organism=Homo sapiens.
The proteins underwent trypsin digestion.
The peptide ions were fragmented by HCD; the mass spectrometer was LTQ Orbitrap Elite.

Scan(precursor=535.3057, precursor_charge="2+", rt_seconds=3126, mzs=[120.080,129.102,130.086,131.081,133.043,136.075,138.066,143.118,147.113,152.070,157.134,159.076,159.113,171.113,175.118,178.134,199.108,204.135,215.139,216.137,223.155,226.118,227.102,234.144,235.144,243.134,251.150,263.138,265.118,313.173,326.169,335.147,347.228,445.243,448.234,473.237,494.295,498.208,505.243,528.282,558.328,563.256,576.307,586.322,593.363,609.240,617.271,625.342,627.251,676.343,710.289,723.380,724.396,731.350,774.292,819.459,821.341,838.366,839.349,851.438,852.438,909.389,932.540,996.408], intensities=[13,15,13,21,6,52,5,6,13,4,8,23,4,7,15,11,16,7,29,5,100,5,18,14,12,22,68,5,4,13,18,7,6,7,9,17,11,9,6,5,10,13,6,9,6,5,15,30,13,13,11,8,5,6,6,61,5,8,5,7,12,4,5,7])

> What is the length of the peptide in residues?
Length: 9 residues.

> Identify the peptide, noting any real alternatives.
HLPEVFLSK - very strong, 99%

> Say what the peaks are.
120.080 (imm F) | 129.102 (y1-H2O) | 130.086 (y1-NH3) | 147.113 (y1) | 223.155 (a2) | 234.144 (y2) | 251.150 (b2) | 326.169 (int(PEV)) | 347.228 (y3) | 473.237 (int(PEVF)) | 494.295 (y4) | 576.307 (b5) | 586.322 (int(PEVFL)) | 593.363 (y5) | 723.380 (b6) | 819.459 (y7) | 932.540 (y8)

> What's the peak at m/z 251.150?
m/z 251.150 is b2: the first 2 residues (HL), charge 1+.